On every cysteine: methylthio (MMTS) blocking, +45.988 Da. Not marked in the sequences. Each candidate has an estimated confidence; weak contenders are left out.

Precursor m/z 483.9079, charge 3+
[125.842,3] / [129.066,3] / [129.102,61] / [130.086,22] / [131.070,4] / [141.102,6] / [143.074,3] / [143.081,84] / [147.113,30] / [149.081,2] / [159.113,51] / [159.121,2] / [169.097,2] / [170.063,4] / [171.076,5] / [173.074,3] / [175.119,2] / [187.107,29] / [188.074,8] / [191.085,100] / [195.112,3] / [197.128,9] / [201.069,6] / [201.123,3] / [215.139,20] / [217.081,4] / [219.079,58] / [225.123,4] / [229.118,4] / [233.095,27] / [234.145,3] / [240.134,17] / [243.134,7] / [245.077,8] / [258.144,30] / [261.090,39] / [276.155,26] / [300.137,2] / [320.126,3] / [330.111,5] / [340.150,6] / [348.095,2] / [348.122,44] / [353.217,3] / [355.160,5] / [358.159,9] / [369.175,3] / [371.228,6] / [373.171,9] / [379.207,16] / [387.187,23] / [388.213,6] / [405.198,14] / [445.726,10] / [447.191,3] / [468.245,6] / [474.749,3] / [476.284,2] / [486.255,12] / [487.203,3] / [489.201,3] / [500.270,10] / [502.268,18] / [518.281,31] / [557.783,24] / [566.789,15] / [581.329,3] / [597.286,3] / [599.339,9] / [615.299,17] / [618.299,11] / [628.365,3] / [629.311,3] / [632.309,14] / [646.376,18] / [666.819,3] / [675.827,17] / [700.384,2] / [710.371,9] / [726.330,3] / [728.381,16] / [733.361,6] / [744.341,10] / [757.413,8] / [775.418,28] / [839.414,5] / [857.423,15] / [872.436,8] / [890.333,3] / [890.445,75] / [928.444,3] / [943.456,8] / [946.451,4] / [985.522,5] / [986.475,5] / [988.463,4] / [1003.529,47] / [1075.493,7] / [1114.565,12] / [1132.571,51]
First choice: VSMEIDEKIEEK
Posterior probability: 99%
Theoretical neutral mass: 1448.7069 Da
Mass error: -3.4 ppm
Explained intensity: 77%
Backbone bonds with an ion: 11 of 11
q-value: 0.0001
Source protein: DEK-C domain-containing protein (AXG93_2958s1190, A0A176VFR9)
Location: 149-160
Species: Marchantia polymorpha
Observed mass: 1448.702 Da
Order not shown by the fragments: none
Explained peaks: y1 147.11, y2 276.16, y3 405.20, y4 518.28, y5 646.38, y6 775.42, y6(2+) 388.21, y7 890.45, y7(2+) 445.73, y8 1003.53, y8(2+) 502.27, y9 1132.57, y9(2+) 566.79, y10(2+) 632.31, y11(2+) 675.83, b2 187.11, b4 447.19, y1-H2O 129.10, y1-NH3 130.09, y2-H2O 258.14, y3-H2O 387.19, y4-H2O 500.27, y5-H2O 628.37, y6-H2O 757.41, y6-H2O(2+) 379.21, y7-H2O 872.44, y8-H2O 985.52, y9-H2O 1114.57, y9-H2O(2+) 557.78, y11-H2O(2+) 666.82, b2-H2O 169.10, b3-H2O 300.14, a2 159.11, internal SM-CO 191.09, internal SM-H2O 201.07, internal ID-CO 201.12, internal EI-CO 215.14, internal DE-CO 217.08, internal SM 219.08, internal EI-H2O 225.12, internal ID 229.12, internal ME-CO 233.10, internal EI 243.13, internal DE 245.08, internal ME 261.09, internal SME-H2O 330.11, internal EID-H2O 340.15, internal SME 348.12, internal EKI-H2O 353.22, internal DEK-H2O 355.16, internal EID 358.16, internal EKI 371.23, internal DEK 373.17, internal IDEK 486.26, internal EIDE 487.20, internal MEID 489.20

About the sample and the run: The sample under study is from Marchantia polymorpha. Cleavage enzyme: trypsin. Acquisition: HCD on Orbitrap Exploris 480.